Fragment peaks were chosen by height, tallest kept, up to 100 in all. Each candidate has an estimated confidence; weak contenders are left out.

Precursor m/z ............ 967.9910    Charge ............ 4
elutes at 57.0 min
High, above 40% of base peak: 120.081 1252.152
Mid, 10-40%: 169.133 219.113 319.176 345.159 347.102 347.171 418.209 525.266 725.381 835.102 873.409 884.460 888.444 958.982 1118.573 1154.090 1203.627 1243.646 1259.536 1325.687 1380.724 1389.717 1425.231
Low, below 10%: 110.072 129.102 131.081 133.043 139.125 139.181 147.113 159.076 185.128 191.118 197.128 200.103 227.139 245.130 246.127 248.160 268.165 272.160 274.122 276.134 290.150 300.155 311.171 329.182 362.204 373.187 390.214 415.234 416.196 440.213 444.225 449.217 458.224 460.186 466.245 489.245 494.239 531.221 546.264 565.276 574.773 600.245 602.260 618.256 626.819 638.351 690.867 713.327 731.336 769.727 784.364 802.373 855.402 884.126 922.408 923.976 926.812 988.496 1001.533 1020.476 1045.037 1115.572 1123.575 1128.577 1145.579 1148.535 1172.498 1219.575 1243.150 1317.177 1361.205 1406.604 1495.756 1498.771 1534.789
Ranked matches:
* SALGEC[Carbamidomethyl]LAAFAGAFPVAFLETHLDKHNIYSIYNTK (very strong, 99%)
PTMs: carbamidomethylation on C6
Chemical formula: C178H266N44O51S
Calculated mass: 3867.9294 Da
Backbone bonds with an ion: 31 of 34
Organism: Homo sapiens
Neutral mass: 3867.935 Da
Labelled peaks:
m/z 147.113: y1
m/z 248.160: y2
m/z 362.204: y3
m/z 525.266: y4
m/z 638.351: y5
m/z 725.381: y6
m/z 888.444: y7
m/z 1001.533: y8
m/z 1115.572: y9
m/z 626.819: y10++
m/z 1380.724: y11
m/z 690.867: y11++
m/z 1495.756: y12
m/z 923.976: y15++
m/z 988.496: y16++
m/z 1045.037: y17++
m/z 1118.573: y18++
m/z 1154.090: y19++
m/z 769.727: y19+++
m/z 1203.627: y20++
m/z 1252.152: y21++
m/z 835.102: y21+++
m/z 1325.687: y22++
m/z 884.126: y22+++
m/z 1361.205: y23++
m/z 1389.717: y24++
m/z 926.812: y24+++
m/z 1425.231: y25++
m/z 1498.771: y26++
m/z 159.076: b2
m/z 272.160: b3
m/z 329.182: b4
m/z 458.224: b5
m/z 618.256: b6
m/z 731.336: b7
m/z 802.373: b8
m/z 873.409: b9
m/z 1020.476: b10
m/z 1148.535: b12
m/z 1219.575: b13
m/z 129.102: y1-H2O
m/z 1145.579: y19-NH3++
m/z 1243.150: y21-H2O++
m/z 1243.646: y21-NH3++
m/z 1317.177: y22-NH3++
m/z 311.171: b4-H2O
m/z 440.213: b5-H2O
m/z 600.245: b6-H2O
m/z 713.327: b7-H2O
m/z 784.364: b8-H2O
m/z 855.402: b9-H2O
m/z 131.081: a2
m/z 169.133: internal-PV-CO
m/z 185.128: internal-AL
m/z 191.118: internal-AF-CO
m/z 197.128: internal-PV
m/z 200.103: internal-AGA
m/z 219.113: internal-AF
m/z 245.130: internal-FP
m/z 246.127: internal-C[Carbamidomethyl]L-CO
m/z 268.165: internal-PVA
m/z 274.122: internal-C[Carbamidomethyl]L
m/z 276.134: internal-FAG
m/z 290.150: internal-AAF
m/z 300.155: internal-LGE
m/z 345.159: internal-C[Carbamidomethyl]LA
m/z 347.102: internal-GEC[Carbamidomethyl]
m/z 347.171: internal-AFAG
m/z 373.187: internal-GAFP
m/z 415.234: internal-AFPV
m/z 416.196: internal-C[Carbamidomethyl]LAA
m/z 460.186: internal-LGEC[Carbamidomethyl]
m/z 110.072: H immonium
m/z 120.081: F immonium
m/z 133.043: C(cam) immonium
m/z 884.460: y22+++ M+1

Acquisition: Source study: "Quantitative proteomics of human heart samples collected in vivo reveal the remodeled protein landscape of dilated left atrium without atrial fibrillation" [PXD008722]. Sample origin: Homo sapiens. Sample details: material: right atrium biopsy; clinical group: mitral valve regurgitation; fraction: 6. Proteins were digested with trypsin. Instrument: Q Exactive (fragmentation by HCD).